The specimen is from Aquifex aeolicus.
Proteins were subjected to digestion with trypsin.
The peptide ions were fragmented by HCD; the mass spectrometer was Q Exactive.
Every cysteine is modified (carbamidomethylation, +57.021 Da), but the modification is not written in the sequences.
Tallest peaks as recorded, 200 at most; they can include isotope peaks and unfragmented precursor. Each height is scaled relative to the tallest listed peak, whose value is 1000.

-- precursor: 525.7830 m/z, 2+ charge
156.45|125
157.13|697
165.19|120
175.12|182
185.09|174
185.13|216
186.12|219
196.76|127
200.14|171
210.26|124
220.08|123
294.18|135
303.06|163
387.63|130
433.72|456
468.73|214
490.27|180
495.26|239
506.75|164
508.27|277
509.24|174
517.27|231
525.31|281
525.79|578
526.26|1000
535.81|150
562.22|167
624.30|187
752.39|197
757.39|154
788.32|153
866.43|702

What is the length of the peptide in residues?
9 residues.

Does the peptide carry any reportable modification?
No reportable modification.

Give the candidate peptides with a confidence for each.
ALNKENSFK, almost certain

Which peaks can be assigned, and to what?
m/z 157.13: a2
m/z 185.13: b2
m/z 294.18: y2
m/z 433.72: y7²⁺
m/z 490.27: y8²⁺
m/z 495.26: y4
m/z 517.27: precursor-NH3²⁺
m/z 525.79: precursor²⁺
m/z 624.30: y5
m/z 752.39: y6
m/z 757.39: b7
m/z 866.43: y7

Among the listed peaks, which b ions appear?
b2 and b7.